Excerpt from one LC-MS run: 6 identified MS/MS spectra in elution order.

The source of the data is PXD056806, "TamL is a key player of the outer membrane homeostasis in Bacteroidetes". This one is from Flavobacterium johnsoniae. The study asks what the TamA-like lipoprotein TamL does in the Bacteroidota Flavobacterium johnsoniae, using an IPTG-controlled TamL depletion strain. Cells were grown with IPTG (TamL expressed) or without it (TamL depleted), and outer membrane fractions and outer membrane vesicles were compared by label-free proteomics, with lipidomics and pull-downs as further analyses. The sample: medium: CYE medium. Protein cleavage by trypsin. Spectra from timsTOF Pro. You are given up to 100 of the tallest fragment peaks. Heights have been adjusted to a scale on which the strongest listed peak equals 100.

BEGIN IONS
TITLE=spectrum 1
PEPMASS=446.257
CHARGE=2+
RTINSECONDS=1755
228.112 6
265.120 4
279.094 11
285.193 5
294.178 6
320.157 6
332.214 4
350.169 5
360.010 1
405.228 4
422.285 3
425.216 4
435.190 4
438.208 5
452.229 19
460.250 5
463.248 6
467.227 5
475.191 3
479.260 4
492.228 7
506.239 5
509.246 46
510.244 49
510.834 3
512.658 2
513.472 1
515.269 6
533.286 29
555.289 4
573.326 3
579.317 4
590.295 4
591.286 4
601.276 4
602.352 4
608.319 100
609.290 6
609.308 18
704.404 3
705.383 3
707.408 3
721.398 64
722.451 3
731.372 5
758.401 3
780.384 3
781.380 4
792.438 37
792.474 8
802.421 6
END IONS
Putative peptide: VAIVGYNR, probability 0.99
Explained peaks:
m/z 608.319: y5
m/z 721.398: y6
m/z 509.246: y4
m/z 792.438: y7
m/z 452.229: y3
m/z 492.228: y4-17
m/z 591.286: y5-17
m/z 435.190: y3-17

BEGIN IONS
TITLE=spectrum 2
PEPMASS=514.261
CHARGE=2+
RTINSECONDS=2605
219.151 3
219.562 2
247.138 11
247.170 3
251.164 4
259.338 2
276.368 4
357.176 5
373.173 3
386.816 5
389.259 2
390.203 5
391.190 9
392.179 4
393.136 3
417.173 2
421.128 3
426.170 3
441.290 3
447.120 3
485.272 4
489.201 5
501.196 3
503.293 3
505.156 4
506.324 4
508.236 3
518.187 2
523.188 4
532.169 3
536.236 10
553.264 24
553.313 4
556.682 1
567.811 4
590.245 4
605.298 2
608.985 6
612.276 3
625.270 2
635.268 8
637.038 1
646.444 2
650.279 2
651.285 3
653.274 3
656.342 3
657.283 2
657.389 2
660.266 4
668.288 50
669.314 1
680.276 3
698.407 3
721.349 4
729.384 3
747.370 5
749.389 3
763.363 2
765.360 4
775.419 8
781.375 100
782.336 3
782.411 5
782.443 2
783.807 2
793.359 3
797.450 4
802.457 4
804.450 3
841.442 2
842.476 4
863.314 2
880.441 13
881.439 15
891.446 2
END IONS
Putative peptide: FVIDYNEK, probability 0.99
Explained peaks:
m/z 781.375: y6
m/z 668.288: y5
m/z 553.264: y4
m/z 880.441: y7
m/z 536.236: y4-17
m/z 391.190: y6^2+
m/z 390.203: y3
m/z 392.179: internal-IDY
m/z 373.173: y3-17
m/z 219.151: a2
m/z 763.363: y6-18
m/z 650.279: y5-18

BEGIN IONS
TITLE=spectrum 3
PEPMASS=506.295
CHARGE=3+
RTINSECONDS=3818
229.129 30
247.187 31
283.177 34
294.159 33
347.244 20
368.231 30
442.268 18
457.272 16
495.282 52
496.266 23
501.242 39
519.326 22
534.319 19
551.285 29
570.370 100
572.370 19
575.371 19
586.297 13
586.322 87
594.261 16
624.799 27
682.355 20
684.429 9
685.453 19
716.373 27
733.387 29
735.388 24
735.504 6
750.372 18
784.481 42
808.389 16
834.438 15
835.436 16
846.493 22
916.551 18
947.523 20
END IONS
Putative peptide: KVGETAFTILPNVK, probability 0.90
Explained peaks:
m/z 570.370: y5
m/z 586.322: b6
m/z 784.481: y7
m/z 733.387: b7
m/z 716.373: b7-17
m/z 947.523: b9
m/z 457.272: y4
m/z 835.436: b8 isotope
m/z 834.438: b8

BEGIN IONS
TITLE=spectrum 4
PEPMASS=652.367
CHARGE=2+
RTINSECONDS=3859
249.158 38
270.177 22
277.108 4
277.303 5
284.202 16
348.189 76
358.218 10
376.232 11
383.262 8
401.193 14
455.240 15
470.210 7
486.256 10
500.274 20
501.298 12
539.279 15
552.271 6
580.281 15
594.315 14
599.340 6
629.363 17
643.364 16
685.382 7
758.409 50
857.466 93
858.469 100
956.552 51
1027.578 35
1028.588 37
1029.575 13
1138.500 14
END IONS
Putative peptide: YLAVVESALNPK, probability 0.90
Explained peaks:
m/z 858.469: y8 isotope
m/z 857.466: y8
m/z 348.189: b3
m/z 956.552: y9
m/z 758.409: y7
m/z 249.158: a2
m/z 1028.588: y10 isotope
m/z 1027.578: y10
m/z 629.363: y6
m/z 643.364: precursor-18^2+

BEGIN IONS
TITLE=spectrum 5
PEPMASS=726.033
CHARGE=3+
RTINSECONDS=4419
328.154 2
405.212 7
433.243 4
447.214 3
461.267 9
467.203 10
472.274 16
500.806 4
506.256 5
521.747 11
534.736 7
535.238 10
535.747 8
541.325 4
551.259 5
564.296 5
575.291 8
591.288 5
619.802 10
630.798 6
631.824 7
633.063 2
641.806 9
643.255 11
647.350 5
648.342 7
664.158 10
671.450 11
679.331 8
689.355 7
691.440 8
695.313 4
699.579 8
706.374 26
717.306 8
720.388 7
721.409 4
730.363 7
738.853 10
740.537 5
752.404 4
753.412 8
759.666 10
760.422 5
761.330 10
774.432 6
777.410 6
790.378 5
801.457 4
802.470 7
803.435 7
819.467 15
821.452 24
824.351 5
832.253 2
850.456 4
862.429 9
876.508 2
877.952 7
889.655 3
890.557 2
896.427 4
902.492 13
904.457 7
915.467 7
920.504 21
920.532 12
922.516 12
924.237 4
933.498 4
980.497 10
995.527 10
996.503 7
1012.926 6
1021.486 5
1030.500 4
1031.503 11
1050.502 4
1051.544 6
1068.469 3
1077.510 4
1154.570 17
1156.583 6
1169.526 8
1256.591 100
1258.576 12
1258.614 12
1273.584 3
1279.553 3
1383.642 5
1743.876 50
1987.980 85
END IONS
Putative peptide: TIKETFVTPEDYRYPFLG, probability 0.99
Explained peaks:
m/z 1256.591: y10
m/z 1987.980: b16
m/z 1743.876: b14
m/z 920.504: b8
m/z 472.274: b4
m/z 819.467: b7
m/z 902.492: b8-18
m/z 619.802: y10-18^2+
m/z 679.331: y11^2+
m/z 720.388: b6
m/z 915.467: y7
m/z 506.256: internal-KETF
m/z 564.296: internal-RYPF
m/z 824.351: internal-PEDYRY
m/z 433.243: y4
m/z 801.457: b7-18
m/z 752.404: y6
m/z 1030.500: y8

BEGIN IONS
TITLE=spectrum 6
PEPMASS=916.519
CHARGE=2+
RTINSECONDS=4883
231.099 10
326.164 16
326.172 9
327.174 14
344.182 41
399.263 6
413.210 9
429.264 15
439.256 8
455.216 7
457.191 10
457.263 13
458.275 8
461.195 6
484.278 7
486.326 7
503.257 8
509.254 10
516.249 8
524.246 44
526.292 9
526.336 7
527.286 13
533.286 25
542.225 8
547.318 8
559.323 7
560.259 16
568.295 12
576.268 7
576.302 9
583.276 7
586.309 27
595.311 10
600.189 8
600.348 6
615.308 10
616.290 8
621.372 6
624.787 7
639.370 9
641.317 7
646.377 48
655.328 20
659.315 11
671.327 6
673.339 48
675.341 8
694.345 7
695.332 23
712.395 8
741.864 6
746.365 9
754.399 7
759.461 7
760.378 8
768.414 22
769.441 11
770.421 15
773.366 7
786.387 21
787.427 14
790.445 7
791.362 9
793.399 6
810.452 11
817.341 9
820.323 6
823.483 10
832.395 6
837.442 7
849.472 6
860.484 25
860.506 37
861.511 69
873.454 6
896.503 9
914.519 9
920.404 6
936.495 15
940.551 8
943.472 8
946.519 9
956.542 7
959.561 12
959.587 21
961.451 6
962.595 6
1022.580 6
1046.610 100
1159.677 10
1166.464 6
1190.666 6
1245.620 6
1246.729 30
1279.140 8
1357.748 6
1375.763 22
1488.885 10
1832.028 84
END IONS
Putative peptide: LTEIESLSVTLLAESVK, probability 0.99
Explained peaks:
m/z 1046.610: y10
m/z 1832.028: precursor
m/z 646.377: y6
m/z 673.339: b6
m/z 344.182: b3
m/z 860.506: y8
m/z 1246.729: y12
m/z 586.309: b5
m/z 533.286: y5
m/z 768.414: b7-18
m/z 1375.763: y13
m/z 959.587: y9
m/z 655.328: b6-18
m/z 457.263: b4
m/z 568.295: b5-18
m/z 1159.677: y11
m/z 326.172: b3-18
m/z 439.256: b4-18
m/z 759.461: y7
m/z 873.454: b8
m/z 1357.748: y13-18